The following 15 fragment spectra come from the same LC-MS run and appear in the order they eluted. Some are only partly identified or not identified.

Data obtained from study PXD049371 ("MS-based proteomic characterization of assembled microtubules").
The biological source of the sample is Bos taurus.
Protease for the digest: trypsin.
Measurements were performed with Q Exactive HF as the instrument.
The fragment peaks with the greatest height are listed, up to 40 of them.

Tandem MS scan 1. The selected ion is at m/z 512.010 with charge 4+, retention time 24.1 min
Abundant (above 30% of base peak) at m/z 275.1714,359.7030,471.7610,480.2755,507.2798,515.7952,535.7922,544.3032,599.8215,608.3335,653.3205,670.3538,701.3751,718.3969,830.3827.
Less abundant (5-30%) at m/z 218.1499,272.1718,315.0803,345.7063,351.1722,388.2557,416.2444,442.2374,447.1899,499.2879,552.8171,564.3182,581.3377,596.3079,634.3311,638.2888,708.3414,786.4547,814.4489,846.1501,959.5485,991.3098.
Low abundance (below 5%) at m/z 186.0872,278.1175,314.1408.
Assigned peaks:
670.3538 → y7-NH3
599.8215 → b10^2
507.2798 → b8^2
535.7922 → b9^2
275.1714 → y3
830.3827 → y8-NH3
708.3414 → b12^2
499.2879 → y5-NH3
388.2557 → y4
218.1499 → y2
Top candidate: REIVHIQIGQC[+57.0215]GNQIGAK, carrying an aluminium ion in place of three protons (+23.958 Da) at an undetermined site (low, 40%)

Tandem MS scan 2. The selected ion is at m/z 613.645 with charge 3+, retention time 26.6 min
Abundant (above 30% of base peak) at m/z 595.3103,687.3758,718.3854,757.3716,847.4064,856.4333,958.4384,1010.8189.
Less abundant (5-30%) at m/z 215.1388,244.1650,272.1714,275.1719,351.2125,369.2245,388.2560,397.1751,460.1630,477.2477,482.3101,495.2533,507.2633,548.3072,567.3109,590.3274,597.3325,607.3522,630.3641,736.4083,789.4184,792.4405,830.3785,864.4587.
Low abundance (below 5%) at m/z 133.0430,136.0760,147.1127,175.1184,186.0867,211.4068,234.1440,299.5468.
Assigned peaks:
847.4064 → y8
687.3758 → y7
958.4384 → y9-NH3
718.3854 → b6-H2O
495.2533 → b4
864.4587 → b8
789.4184 → b7-H2O
830.3785 → y8-NH3
590.3274 → b5-H2O
275.1719 → y3
736.4083 → b6
630.3641 → y6
388.2560 → y4
477.2477 → b4-H2O
460.1630 → QC[+57.0215]GN internal
215.1388 → a2
186.0867 → GQ internal
147.1127 → y1
133.0430 → imm. C(cam)
Top candidate: EIVH[+15.9949]LQAGQC[+57.0215]GNQIGAK (very low, 35%) / EIVH[+15.9949]IQAGQC[+57.0215]GNQIGAK (very low, 35%)
Mass alone cannot separate the I and L versions.

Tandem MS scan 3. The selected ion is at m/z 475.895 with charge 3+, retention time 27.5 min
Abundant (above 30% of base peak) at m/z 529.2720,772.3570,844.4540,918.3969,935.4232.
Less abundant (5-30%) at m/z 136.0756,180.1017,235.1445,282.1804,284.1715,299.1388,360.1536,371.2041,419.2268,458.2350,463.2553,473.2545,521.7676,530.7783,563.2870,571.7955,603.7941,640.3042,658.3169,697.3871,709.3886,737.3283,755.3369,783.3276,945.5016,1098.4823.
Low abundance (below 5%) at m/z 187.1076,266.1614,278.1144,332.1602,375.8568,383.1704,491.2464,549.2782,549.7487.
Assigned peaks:
935.4232 → y8
772.3570 → y7
918.3969 → y8-NH3
529.2720 → y5
658.3169 → y6
1098.4823 → y9
136.0756 → imm. Y
755.3369 → y7-NH3
458.2350 → y4
640.3042 → y6-H2O
371.2041 → y3
284.1715 → y2
463.2553 → a4
549.7487 → y9^2
187.1076 → SV internal
266.1614 → y2-H2O
491.2464 → b4
278.1144 → YN internal
Top candidate: [+27.9949]-ISVYYNEASSHK (moderate, 70%) / IS[+27.9949]VYYNEASSHK (very low, 20%)
Localization is not certain.
Protein: Tubulin beta-3 chain (TUBB3, Q2T9S0) | Position in protein: 47-58

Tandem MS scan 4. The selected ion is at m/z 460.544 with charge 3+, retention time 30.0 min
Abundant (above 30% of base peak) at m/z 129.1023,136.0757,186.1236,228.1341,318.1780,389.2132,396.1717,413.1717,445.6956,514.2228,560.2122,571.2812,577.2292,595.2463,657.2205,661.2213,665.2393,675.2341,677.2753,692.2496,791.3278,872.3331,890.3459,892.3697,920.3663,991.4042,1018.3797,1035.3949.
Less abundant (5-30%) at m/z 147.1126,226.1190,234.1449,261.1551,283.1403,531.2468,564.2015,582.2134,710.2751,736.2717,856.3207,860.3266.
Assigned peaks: no assignments
Top candidate: none found

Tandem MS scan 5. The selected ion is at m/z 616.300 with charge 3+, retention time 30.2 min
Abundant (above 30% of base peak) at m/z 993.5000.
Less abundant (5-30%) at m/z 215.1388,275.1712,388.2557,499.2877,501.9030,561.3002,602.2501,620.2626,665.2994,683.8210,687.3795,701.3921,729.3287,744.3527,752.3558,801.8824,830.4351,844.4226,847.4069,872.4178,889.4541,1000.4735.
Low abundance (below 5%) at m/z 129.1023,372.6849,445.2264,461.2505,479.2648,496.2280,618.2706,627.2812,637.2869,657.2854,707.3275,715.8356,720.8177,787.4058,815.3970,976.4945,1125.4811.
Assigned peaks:
872.4178 → b8
847.4069 → y8
687.3795 → y7
1000.4735 → b9
275.1712 → y3
744.3527 → b6
388.2557 → y4
844.4226 → a8
499.2877 → y5-NH3
129.1023 → y1-H2O
815.3970 → b7
787.4058 → a7
657.2854 → b12-H2O^2
372.6849 → b6^2
Top candidate: EIVHLQAGQC[+57.0215]GNQIGAK and an aluminium ion in place of three protons (+23.958 Da), position not fixed by the fragments (very low, 20%) / EIVHIQAGQC[+57.0215]GNQIGAK, carrying an aluminium ion in place of three protons (+23.958 Da) at an undetermined site (very low, 20%)
Mass alone cannot separate the I and L versions.

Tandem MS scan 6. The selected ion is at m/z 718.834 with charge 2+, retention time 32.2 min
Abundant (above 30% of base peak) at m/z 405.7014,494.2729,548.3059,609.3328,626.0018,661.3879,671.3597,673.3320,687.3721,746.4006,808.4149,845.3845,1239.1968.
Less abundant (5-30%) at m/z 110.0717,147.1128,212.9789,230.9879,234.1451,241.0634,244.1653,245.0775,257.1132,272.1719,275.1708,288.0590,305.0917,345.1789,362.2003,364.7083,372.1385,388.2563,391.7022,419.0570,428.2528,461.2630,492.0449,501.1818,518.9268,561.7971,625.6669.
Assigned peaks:
808.4149 → y7
548.3059 → y5
661.3879 → y6
372.1385 → b3
501.1818 → b4
428.2528 → LSVQ internal
461.2630 → y4
345.1789 → y3-NH3
362.2003 → y3
257.1132 → b2
234.1451 → y2
147.1128 → y1
Top candidate: [+27.9949]-EVDEQM[+15.9949]LSVQSK (high, 90%)
Explained intensity: 28% | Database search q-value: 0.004 | Protein: Tubulin beta-4A chain (TUBB4A, Q3ZBU7) | Position in protein: 325-336 | Residues whose order the peaks leave open: E1-V2

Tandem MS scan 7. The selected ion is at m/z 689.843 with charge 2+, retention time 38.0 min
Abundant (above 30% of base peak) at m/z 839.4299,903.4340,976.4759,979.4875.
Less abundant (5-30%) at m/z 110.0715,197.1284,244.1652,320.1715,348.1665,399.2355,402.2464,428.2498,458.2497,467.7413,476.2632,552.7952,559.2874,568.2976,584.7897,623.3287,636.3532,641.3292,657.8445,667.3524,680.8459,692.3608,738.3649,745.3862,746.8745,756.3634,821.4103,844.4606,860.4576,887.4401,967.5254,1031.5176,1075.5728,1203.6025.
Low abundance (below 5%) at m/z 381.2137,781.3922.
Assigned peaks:
903.4340 → y7
839.4299 → y7-CH4SO
967.5254 → y8-CH4SO
1031.5176 → y8
657.8445 → precursor-CH4SO^2
680.8459 → precursor-H2O^2
348.1665 → b3
738.3649 → b6
320.1715 → a3
623.3287 → b5
552.7952 → y9-CH4SO^2
476.2632 → b4
584.7897 → y9^2
641.3292 → y5
756.3634 → y6
110.0715 → imm. H
458.2497 → b4-H2O
692.3608 → y6-CH4SO
381.2137 → y3
Top candidate: LD[-18.0106]HKFDLM[+15.9949]YAK (high, 85%)
Explained intensity: 37% | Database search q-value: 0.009 | Residues whose order the peaks leave open: L1-D2, L7-M8, Y9-K11

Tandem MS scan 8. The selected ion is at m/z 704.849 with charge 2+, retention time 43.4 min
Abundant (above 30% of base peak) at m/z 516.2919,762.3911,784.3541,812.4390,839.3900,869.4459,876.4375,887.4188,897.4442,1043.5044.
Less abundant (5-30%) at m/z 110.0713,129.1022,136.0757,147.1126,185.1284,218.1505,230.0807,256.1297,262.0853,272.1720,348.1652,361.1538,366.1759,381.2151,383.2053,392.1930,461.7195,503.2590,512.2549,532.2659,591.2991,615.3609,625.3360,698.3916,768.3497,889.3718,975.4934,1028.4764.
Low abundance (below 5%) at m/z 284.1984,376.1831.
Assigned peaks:
887.4188 → y7
897.4442 → b7
1043.5044 → y8
869.4459 → a7
784.3541 → b6
1028.4764 → b8
381.2151 → y3
625.3360 → y5
136.0757 → imm. Y
218.1505 → y2
512.2549 → y4
147.1126 → y1
129.1022 → y1-H2O
366.1759 → b3
348.1652 → b3-H2O
110.0713 → imm. H
376.1831 → FDL internal
Top candidate: LDHK[+27.9949]FDLMYAK (high, 90%)
Explained intensity: 42% | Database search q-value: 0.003 | Residues whose order the peaks leave open: L1-H3, F5-D6

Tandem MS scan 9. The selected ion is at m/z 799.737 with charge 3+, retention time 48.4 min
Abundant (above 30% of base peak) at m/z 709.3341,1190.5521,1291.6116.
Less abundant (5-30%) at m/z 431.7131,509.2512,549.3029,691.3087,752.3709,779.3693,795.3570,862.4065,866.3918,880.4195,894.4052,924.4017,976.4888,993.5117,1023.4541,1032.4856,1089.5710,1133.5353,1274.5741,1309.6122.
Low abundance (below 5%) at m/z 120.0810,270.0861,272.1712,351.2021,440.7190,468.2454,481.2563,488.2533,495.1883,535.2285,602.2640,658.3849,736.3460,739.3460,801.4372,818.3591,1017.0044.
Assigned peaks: no assignments
Top candidate: no confident match

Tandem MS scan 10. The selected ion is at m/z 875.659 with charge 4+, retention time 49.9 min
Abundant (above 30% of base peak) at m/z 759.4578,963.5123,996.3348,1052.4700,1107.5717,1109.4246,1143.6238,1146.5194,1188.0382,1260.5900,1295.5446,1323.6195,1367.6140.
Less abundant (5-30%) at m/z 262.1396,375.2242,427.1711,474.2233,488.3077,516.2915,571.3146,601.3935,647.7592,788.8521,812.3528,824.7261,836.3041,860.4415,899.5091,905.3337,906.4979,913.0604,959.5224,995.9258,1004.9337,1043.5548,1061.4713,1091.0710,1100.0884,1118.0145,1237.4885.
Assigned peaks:
759.4578 → y7
1109.4246 → b9
996.3348 → b8
1188.0382 → b22-H2O^2
1107.5717 → y11
1052.4700 → y30^3
1146.5194 → b21^2
963.5123 → y9
836.3041 → b7
1237.4885 → b10
1118.0145 → b20^2
601.3935 → y5
995.9258 → b17-NH3^2
488.3077 → y4
262.1396 → y2
906.4979 → y8
375.2242 → y3
647.7592 → b11^2
474.2233 → b4
Top candidate: KESESC[+57.0215]DC[+57.0215]LQGFQLTHSLGGGTGSGM[+15.9949]GTLLIS[+27.9949]K (high, 90%)
Explained intensity: 54% | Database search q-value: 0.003 | Residues whose order the peaks leave open: K1-S3, S5-D7, F12-G20, G23-S24, G27-T28, S32-K33

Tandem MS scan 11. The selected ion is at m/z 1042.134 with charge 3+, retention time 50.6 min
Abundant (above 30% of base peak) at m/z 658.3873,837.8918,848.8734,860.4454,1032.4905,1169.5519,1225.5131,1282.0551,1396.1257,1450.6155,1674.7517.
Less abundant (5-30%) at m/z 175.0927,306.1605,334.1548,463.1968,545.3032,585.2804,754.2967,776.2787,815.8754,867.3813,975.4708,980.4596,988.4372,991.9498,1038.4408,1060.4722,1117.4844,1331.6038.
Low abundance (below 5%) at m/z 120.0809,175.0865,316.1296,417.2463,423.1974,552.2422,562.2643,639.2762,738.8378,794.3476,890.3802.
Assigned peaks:
1032.4905 → y9
1282.0551 → y23^2
1225.5131 → y22^2
1674.7517 → y15
1450.6155 → b12
860.4454 → y7
1169.5519 → y10
837.8918 → y15^2
658.3873 → y5
1396.1257 → y25^2
1331.6038 → y24^2
463.1968 → b3
585.2804 → y10^2
334.1548 → b2
975.4708 → y8
980.4596 → y18^2
306.1605 → a2
545.3032 → y4
562.2643 → b4
738.8378 → y13^2
120.0809 → imm. F
316.1296 → WE internal
417.2463 → y3
423.1974 → HGID internal
Top candidate: FWEVISDEHGIDPTGSYHGDSDLQLER and a sodium ion in place of a proton (+21.982 Da), position not fixed by the fragments (high, 90%)

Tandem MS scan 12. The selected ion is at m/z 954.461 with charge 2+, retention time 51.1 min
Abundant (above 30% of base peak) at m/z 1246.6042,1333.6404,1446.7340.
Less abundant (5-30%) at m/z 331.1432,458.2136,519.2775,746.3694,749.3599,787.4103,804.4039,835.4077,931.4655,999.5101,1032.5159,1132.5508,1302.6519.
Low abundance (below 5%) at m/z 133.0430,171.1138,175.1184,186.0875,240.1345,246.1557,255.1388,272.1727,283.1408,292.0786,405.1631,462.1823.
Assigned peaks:
1333.6404 → y12
1446.7340 → y13
1246.6042 → y11
331.1432 → b3
405.1631 → C[+57.0215]ML internal
292.0786 → C[+57.0215]M internal
462.1823 → b4
246.1557 → y2
133.0430 → imm. C(cam)
175.1184 → y1
171.1138 → b2
Top candidate: AVC[+57.0215]MLSNTTAVAE[+57.0215]AWAR (very low, 35%)

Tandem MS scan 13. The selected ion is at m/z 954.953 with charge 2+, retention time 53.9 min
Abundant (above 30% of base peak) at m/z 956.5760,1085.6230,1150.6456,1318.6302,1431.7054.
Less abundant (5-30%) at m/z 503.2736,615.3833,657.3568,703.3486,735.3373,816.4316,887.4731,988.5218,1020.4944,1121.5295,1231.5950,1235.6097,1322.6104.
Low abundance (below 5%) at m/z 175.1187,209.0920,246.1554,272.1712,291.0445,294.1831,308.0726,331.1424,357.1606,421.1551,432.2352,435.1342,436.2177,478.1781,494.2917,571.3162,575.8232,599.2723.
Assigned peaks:
1318.6302 → y12
1431.7054 → y13
1231.5950 → y11
988.5218 → y9
816.4316 → y7
703.3486 → y6
887.4731 → y8
503.2736 → y4
308.0726 → C[+57.0215]M[+15.9949] internal
331.1424 → b3
478.1781 → b4
421.1551 → C[+57.0215]M[+15.9949]L internal
175.1187 → y1
432.2352 → y3
246.1554 → y2
Top candidate: AVC[+57.0215]M[+15.9949]LSNT[+27.9949]TAIAEAWAR (high, 85%)
Explained intensity: 52% | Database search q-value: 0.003 | Residues whose order the peaks leave open: A1-C3, N7-T8, A12-E13

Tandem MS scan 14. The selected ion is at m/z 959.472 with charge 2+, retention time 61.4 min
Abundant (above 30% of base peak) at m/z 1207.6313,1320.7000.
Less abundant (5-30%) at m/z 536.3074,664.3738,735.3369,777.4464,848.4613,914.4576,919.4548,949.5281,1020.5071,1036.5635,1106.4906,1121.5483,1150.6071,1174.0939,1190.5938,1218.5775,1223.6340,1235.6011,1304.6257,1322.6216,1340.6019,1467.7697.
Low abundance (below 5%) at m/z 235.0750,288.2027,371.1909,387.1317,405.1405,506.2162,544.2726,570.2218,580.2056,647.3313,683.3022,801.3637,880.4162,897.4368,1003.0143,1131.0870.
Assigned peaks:
1207.6313 → y11
1320.7000 → y12
1467.7697 → y13
1150.6071 → y10
664.3738 → y5
777.4464 → y6
1036.5635 → y9
1190.5938 → y11-NH3
536.3074 → y4
949.5281 → y8
235.0750 → b2
647.3313 → y5-NH3
580.2056 → b5-H2O
371.1909 → IQE internal
Top candidate: M[+15.9949]SS[+27.9949]TFIGNSTAIQELFK (low, 50%) / M[+15.9949]SST[+27.9949]FIGNSTAIQELFK (very low, 30%)
Localization is not certain.
Protein: Tubulin beta-3 chain (TUBB3, Q2T9S0) | Position in protein: 363-379

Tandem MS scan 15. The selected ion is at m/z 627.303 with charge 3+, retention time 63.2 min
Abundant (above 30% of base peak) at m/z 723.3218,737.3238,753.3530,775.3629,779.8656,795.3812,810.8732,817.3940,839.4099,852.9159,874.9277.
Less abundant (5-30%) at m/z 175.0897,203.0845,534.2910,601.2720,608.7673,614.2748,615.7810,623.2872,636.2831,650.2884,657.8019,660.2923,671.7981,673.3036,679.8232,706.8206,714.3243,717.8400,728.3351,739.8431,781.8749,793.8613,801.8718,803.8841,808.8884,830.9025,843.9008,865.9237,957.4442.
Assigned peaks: no assignments
Top candidate: unidentified